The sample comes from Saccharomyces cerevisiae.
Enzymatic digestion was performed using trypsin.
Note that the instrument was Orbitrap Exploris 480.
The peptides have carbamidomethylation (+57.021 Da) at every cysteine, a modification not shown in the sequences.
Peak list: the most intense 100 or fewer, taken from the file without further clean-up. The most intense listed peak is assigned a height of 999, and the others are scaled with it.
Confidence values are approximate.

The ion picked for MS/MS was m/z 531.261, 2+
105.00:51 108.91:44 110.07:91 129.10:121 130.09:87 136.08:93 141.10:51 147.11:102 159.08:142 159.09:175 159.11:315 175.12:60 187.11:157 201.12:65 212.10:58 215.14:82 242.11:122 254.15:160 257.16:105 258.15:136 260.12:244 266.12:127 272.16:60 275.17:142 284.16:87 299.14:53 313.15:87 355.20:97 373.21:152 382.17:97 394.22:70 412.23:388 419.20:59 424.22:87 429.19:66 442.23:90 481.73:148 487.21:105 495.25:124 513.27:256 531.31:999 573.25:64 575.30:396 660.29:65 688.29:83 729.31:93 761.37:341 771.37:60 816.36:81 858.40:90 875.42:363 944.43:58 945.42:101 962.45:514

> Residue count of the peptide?
The peptide is 8 residues long.

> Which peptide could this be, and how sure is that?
{"VSNWYHQK": "99%"}

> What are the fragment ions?
y7: 962.45
y4: 575.30
y3: 412.23
y6: 875.42
y5: 761.37
a2: 159.11
imm W: 159.09
b2: 187.11
y7++: 481.73
y2: 275.17
y2-NH3: 258.15
int HQ: 266.12
y1-H2O: 129.10
y2-H2O: 257.16
int WYH: 487.21
y1: 147.11
y7-NH3: 945.42
imm Y: 136.08
imm H: 110.07
y6-NH3: 858.40
y1-NH3: 130.09
int YHQ: 429.19
y7-H2O: 944.43

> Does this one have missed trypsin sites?
None.